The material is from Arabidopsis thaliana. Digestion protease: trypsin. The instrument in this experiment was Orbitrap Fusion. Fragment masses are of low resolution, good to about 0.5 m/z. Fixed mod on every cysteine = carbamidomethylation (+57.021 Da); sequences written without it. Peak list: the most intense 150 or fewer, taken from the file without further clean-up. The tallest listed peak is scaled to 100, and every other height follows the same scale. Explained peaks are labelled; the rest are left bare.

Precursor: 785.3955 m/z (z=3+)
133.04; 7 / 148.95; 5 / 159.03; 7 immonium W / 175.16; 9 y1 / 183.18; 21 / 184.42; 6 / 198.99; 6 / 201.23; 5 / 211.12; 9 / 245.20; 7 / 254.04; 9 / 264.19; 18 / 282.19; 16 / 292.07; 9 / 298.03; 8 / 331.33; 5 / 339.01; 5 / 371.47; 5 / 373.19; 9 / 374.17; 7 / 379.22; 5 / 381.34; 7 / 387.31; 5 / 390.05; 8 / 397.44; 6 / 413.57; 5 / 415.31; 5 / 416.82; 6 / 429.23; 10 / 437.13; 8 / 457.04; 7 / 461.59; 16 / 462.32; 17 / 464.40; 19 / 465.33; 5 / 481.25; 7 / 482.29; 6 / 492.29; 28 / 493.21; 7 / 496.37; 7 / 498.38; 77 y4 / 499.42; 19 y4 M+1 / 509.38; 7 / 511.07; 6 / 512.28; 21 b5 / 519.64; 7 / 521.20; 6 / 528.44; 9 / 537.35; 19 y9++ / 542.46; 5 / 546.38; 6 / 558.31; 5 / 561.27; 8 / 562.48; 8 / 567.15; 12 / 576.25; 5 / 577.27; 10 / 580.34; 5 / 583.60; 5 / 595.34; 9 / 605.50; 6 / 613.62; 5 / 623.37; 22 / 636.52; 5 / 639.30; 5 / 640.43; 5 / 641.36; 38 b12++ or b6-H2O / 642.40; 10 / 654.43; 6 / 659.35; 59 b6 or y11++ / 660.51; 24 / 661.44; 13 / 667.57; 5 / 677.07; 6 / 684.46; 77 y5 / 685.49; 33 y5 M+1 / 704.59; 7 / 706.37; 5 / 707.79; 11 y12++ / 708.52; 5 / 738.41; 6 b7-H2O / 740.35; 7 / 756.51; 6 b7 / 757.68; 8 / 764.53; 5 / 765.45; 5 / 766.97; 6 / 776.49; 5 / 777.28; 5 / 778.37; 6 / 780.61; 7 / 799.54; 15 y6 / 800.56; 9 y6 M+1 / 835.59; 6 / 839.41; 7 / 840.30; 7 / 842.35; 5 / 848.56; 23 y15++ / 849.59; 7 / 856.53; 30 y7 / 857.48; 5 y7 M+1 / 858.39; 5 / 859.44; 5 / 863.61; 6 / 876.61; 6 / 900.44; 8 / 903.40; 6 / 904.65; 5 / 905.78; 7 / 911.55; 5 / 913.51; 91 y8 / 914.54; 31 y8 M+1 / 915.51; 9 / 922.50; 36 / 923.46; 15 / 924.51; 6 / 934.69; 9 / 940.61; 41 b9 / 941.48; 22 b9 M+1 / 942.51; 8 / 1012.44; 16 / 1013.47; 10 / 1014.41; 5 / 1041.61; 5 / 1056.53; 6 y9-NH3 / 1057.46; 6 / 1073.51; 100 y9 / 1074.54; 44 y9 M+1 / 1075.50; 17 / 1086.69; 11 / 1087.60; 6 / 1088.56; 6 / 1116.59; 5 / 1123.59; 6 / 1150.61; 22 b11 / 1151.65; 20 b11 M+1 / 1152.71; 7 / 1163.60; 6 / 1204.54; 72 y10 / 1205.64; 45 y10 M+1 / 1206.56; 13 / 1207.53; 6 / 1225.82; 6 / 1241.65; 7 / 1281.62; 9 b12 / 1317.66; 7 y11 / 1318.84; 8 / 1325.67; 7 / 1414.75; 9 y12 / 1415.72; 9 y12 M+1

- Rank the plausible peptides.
  TPSLLM[+15.9949]PPSPIMCGGDWPLLR
Estimated probability: 99%

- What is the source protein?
  Coatomer subunit alpha-2 (At2g21390, Q9SJT9), residues 792 to 812 (not unique: other genes encoding it, 1).

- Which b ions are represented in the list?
  b5, b7, b9, b11 and b12.

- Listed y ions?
  y1, y4, y5, y6, y7, y8, y9, y10, y11, y12 and y15.